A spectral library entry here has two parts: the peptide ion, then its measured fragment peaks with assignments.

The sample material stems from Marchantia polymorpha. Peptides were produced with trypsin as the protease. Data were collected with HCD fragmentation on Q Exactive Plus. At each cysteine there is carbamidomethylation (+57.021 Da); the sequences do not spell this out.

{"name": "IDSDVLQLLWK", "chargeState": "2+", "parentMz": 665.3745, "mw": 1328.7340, "peak_mz": [102.05,120.08,129.10,130.09,136.07,147.11,157.13,159.09,183.11,201.12,203.07,229.12,242.15,300.08,302.13,316.15,318.09,333.19,355.23,389.16,413.16,415.22,417.16,431.18,446.27,502.25,530.24,559.36,656.36,670.39,687.42,769.44,771.39,800.50,884.47,899.57,1014.60,1101.62,1198.64,1216.65], "abundance": [9,11,13,17,8,33,8,11,29,76,11,100,15,10,15,11,21,69,22,8,19,9,26,28,34,11,16,32,18,12,38,8,17,78,15,30,23,90,13,69], "ion": ["","","y1-18","y1-17","","y1","","imm. W","","a2","internal DS","b2","internal LQ","internal DSD-18","internal SDV","b3","internal DSD","y2","internal LQL","","b4-18","internal SDVL","internal DSDV","b4","y3","a5","b5","y4","precursor-18^2+","y5-17","y5","","b7","y6","b8","y7","y8","y9","y10-18","y10"]}
Match confidence: firm, 99%

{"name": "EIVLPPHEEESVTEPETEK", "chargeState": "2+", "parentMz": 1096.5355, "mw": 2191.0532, "peak_mz": [121.84,121.89,147.11,193.09,213.16,215.14,227.10,243.13,276.15,296.19,324.19,342.20,377.20,427.29,439.25,455.29,603.30,732.33,772.34,820.86,833.39,860.39,869.39,905.40,925.93,1019.49,1087.53,1117.48,1135.49,1277.58,1359.68,1406.62,1543.68,1571.74,1589.77,1590.75,1640.73,1641.71,1719.80,1737.78], "abundance": [3,2,2,2,2,5,2,19,2,2,8,34,6,3,2,6,20,2,6,4,5,4,100,2,12,3,12,2,7,2,2,2,4,2,6,4,8,5,2,28], "ion": ["","","y1","","internal IV","a2","internal EP","b2","y2","","b3-18","b3","y3","a4","","b4","y5","y6","y13^2+","y14^2+","y7","y15-18^2+","y15^2+","","y16^2+","y9","precursor-18^2+","","","y11","b12","y12","y13","b14-18","b14","","y14","","","y15"]}
Match confidence: firm, 99%

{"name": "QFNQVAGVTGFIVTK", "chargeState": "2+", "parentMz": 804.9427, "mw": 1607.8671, "peak_mz": [101.07,120.08,129.10,130.09,136.08,147.11,175.12,201.12,231.11,243.11,248.14,248.16,258.12,259.11,276.13,347.23,373.15,390.17,399.19,407.20,460.31,484.18,500.22,501.21,518.23,555.25,599.29,600.27,617.29,619.36,631.82,646.35,664.40,689.82,765.45,795.93,921.54,992.57,1091.64,1333.74], "abundance": [18,24,16,9,13,21,10,9,27,23,27,27,10,18,16,24,28,38,21,9,16,10,13,44,18,10,10,27,10,11,10,11,13,12,31,41,52,100,29,16], "ion": ["a1","imm. F","y1-18","y1-17","","y1","","internal VT","","internal NQ","a2","y2","b2-18","b2-17","b2","y3","b3-17","b3","","","y4","","b4-18","b4-17","b4","","b5-18","b5-17","","","","","y6","","y7","precursor-18^2+","y9","y10","y11","y13"]}
Match confidence: firm, 99%

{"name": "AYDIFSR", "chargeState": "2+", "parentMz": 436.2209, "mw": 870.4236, "peak_mz": [104.05,120.08,129.10,130.09,136.06,136.08,136.09,143.12,147.11,173.13,175.12,183.15,201.12,207.11,215.14,229.12,235.11,245.12,246.18,251.10,262.12,262.15,278.11,279.10,350.13,361.19,372.24,392.19,397.19,404.23,409.17,409.22,425.18,507.29,522.30,620.30,637.33,637.44,670.36,800.40], "abundance": [2,10,8,4,2,97,2,3,8,44,11,2,12,86,2,4,20,5,4,2,3,7,3,10,14,2,3,6,3,3,2,25,2,7,40,4,100,3,17,10], "ion": ["","imm. F","","","","imm. Y","","","","","y1","","internal DI-28","a2","","internal DI","b2","y2-17","","internal YD-28","","y2","","internal YD","b3","","","y3-17","","","","y3","","","y4","y5-17","y5","","","y6"]}
Match confidence: firm, 99%

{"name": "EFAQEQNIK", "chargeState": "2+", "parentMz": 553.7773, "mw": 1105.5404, "peak_mz": [101.07,102.06,120.08,129.10,130.09,136.08,147.11,175.12,200.10,228.13,231.11,249.12,249.16,259.11,260.20,261.15,276.13,277.12,330.14,335.17,347.17,371.20,374.24,433.21,476.19,485.28,491.19,502.30,544.24,562.26,613.33,631.34,729.39,730.39,742.37,748.33,759.40,813.42,830.44,835.37], "abundance": [30,14,49,68,23,47,56,13,27,12,70,100,21,21,14,12,15,23,21,16,13,19,27,12,16,15,25,20,11,15,14,62,12,12,44,14,30,15,71,14], "ion": ["imm. Q","a1","imm. F","y1-18","y1-17","","y1","","internal AQ","internal NI","","a2","","b2-18","y2","","","b2","b3-18","","internal FAQ","y6-18^2+","y3","","","y4-17","","y4","","","y5-18","y5","","","y6-17","","y6","","y7",""]}
Match confidence: firm, 99%

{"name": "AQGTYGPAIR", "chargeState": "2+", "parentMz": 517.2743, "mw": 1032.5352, "peak_mz": [101.07,129.10,136.08,147.11,157.13,175.12,183.08,185.13,185.16,187.14,200.10,204.13,240.13,258.14,260.20,289.16,304.16,305.16,313.19,314.19,317.22,318.22,371.21,415.70,446.28,456.29,482.28,499.32,513.31,533.22,591.31,676.38,720.35,733.35,777.43,816.43,819.37,820.38,834.44,848.38], "abundance": [11,21,20,23,60,18,30,23,13,8,100,45,21,26,25,15,11,12,13,17,61,95,11,10,7,9,11,11,23,12,9,19,11,14,9,8,9,14,63,37], "ion": ["imm. Q","","imm. Y","","","y1","b2-17","","","","b2","","","","","","","","","","","","","","","y4","","","y5","","","y6","","","y7","y8-18","","","y8",""]}
Match confidence: firm, 99%